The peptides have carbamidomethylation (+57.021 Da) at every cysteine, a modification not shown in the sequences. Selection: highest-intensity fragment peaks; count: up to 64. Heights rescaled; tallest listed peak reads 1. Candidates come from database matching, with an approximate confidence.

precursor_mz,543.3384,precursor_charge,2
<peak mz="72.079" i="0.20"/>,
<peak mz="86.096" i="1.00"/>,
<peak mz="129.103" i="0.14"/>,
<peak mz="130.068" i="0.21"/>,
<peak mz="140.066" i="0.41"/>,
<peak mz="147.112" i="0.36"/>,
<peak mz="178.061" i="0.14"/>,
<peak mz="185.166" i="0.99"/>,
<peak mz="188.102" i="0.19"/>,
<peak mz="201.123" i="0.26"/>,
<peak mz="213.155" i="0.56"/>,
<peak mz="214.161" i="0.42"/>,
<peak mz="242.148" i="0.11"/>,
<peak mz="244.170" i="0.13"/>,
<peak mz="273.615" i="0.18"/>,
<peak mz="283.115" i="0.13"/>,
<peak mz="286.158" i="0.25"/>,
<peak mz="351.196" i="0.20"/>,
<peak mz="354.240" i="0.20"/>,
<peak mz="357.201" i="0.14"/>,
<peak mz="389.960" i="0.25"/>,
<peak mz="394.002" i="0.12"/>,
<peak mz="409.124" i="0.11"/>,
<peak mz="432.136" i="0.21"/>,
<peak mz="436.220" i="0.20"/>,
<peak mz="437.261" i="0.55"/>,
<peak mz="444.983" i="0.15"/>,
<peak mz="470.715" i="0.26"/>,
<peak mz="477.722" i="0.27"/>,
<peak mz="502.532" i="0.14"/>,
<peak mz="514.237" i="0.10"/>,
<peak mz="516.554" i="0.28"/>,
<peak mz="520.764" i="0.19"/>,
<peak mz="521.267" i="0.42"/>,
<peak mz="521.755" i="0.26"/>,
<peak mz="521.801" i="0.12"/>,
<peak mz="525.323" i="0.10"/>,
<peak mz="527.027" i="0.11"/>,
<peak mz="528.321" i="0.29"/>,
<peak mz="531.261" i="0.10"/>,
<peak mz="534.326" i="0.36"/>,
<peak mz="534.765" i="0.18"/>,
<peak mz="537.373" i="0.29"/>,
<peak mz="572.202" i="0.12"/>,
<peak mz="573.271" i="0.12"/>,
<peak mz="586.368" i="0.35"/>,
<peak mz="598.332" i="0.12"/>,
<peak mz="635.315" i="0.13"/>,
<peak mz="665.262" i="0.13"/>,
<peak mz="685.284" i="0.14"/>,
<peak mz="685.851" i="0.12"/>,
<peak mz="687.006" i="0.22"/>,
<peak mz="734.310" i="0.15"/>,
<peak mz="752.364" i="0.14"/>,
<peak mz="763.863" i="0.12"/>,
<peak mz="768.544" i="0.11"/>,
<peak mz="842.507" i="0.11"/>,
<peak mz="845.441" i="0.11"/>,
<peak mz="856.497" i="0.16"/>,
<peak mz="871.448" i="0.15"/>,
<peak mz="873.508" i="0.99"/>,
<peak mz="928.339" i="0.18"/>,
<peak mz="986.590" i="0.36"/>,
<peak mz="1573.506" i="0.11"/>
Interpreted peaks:
y1 +K	147.112
y2 +P	244.170
y5 +VSR	586.368
y8 +STV	873.508
y8^2+	437.261
y9 +I	986.590
b8	842.507
y1-H2O	129.103
y8-NH3	856.497
a2	185.166
parent-H2O^2+	534.326
Imm-V	72.079
Imm-L/I	86.096
Suggested sequence: VISTVVSRPK [95%]
Modified residues: none; Theoretical neutral mass: 1084.6604 Da; Explained intensity: 37%; Source protein: Polyphenol oxidase (L484_012127, W9S222); Location: 472-481; Order not shown by the fragments: S3-V5, V6-R8

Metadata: The sample was obtained from Morus alba. Recorded for this sample: material: suspension culture cells; extract: total protein, phenol extraction, tryptic digest. The digestion used trypsin. Which instrument and fragmentation? 6550 iFunnel Q-TOF LC/MS and CID.